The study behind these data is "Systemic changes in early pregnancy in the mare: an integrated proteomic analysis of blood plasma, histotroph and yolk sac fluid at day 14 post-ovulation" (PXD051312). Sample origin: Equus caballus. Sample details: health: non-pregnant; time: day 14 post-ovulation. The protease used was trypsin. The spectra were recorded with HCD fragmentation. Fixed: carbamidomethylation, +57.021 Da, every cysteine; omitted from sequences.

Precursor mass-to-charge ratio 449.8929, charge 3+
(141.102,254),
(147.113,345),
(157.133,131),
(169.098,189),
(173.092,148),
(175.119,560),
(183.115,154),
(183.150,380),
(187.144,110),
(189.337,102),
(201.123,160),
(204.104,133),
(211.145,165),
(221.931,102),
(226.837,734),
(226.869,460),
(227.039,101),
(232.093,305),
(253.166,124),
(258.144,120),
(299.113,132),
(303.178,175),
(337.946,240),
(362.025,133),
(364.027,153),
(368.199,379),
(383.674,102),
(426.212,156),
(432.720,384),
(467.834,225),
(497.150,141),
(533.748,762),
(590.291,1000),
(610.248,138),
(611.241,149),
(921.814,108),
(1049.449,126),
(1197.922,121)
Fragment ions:
175.119 y(1)
303.178 y(3)
368.199 y(6)++
432.720 y(7)++
533.748 y(9)++
590.291 y(10)++
426.212 y(11)+++
169.098 b(2)
141.102 a(2)
183.115 int(LS-H2O)
183.150 int(PL-CO)
201.123 int(LS)
211.145 int(PL)
What it could be:
* APLSDEFREGAR, probability 99%
Mods: none; Formula: C57H90N18O20; Calculated mass: 1346.6579 Da; Matched intensity: 50%; Backbone bonds with an ion: 7 of 11; Precursor neutral mass: 1346.657 Da; Order not fixed by the main ion series: S4-D5, F7-E9, G10-A11